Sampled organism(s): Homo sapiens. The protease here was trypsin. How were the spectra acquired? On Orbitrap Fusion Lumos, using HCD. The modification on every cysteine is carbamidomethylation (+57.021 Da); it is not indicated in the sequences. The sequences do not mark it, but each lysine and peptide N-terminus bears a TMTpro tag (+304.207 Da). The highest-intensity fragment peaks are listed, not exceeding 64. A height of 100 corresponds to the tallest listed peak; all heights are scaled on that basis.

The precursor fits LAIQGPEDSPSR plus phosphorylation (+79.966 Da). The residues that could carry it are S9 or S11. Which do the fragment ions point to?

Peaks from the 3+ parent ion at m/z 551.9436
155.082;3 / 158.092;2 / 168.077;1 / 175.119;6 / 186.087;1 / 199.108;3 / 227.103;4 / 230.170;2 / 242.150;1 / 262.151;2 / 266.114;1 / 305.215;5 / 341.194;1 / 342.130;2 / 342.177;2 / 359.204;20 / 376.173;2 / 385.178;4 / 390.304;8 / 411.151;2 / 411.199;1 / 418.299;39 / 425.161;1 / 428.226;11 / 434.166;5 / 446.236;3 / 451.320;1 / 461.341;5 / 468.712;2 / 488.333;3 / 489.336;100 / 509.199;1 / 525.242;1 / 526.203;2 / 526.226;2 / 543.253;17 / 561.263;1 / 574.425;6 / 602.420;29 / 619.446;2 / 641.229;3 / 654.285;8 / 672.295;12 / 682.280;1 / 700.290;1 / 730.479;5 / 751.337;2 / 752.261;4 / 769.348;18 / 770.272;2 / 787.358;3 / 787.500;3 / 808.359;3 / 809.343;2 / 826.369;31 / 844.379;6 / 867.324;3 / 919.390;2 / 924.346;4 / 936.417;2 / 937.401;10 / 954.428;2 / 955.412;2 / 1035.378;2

The modification sits at S9, so the peptide is LAIQGPEDS(+79.97)PSR. y2 at 262.151 and y3 at 359.204: consistent with S9, not with S11.

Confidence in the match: 0.99
Identified fragments: int GP = 155.082, y1-NH3 = 158.092, y1 = 175.119, int QG = 186.087, int PE-CO = 199.108, int PE = 227.103, int IQ = 242.150, y2 = 262.151, whole tag = 305.215, y3-H2O = 341.194, int PED = 342.130, y3-NH3 = 342.177, y3 = 359.204, y7-H3PO4^2 = 385.178, a1 = 390.304, b1 = 418.299, y7-H2O^2 = 425.161, y4-H3PO4 = 428.226, y7^2 = 434.166, a2 = 461.341, b2 = 489.336, y4 = 526.203, y5-H3PO4 = 543.253, a3 = 574.425, b3 = 602.420, y5 = 641.229, y6-H3PO4 = 672.295, b4 = 730.479, y6-H2O = 752.261, y7-H3PO4 = 769.348, y6 = 770.272, b5 = 787.500, y8-H3PO4 = 826.369, y7 = 867.324, y8 = 924.346, y9-H3PO4 = 954.428, y9-NH3 = 1035.378